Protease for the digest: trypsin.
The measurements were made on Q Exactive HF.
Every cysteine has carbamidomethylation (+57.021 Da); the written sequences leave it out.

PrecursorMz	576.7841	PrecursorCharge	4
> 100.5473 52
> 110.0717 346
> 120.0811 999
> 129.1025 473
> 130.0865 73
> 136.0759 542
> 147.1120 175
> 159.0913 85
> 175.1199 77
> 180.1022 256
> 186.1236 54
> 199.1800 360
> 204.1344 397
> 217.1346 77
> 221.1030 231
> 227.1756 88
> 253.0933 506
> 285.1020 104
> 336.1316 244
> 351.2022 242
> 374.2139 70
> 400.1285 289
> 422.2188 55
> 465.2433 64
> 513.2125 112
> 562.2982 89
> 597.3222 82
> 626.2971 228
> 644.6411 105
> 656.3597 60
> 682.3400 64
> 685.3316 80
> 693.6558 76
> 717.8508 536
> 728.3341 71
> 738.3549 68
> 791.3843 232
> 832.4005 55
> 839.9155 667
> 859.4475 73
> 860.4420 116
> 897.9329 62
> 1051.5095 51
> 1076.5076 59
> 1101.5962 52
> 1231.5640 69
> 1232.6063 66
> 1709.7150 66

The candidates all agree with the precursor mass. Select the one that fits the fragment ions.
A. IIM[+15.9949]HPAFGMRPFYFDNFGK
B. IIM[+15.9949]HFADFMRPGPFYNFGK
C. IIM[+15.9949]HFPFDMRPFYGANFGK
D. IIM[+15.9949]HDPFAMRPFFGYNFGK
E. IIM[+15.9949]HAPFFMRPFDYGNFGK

Option: D; peptide: IIM[+15.9949]HDPFAMRPFFGYNFGK.

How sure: 99%
Ion assignments: 147.1120 -> y1; 204.1344 -> y2; 351.2022 -> y3; 465.2433 -> y4; 685.3316 -> y6; 832.4005 -> y7; 1076.5076 -> y9; 1232.6063 -> y10; 682.3400 -> y11++; 717.8508 -> y12++; 791.3843 -> y13++; 839.9155 -> y14++; 227.1756 -> b2; 374.2139 -> b3; 626.2971 -> b5; 129.1025 -> y1-H2O; 130.0865 -> y1-NH3; 186.1236 -> y2-H2O; 562.2982 -> b5-CH4SO; 199.1800 -> a2; 253.0933 -> int(HD); 285.1020 -> int(M[+15.9949]H); 400.1285 -> int(M[+15.9949]HD); 513.2125 -> int(IM[+15.9949]HD); 110.0717 -> H immonium; 120.0811 -> F immonium; 136.0759 -> Y immonium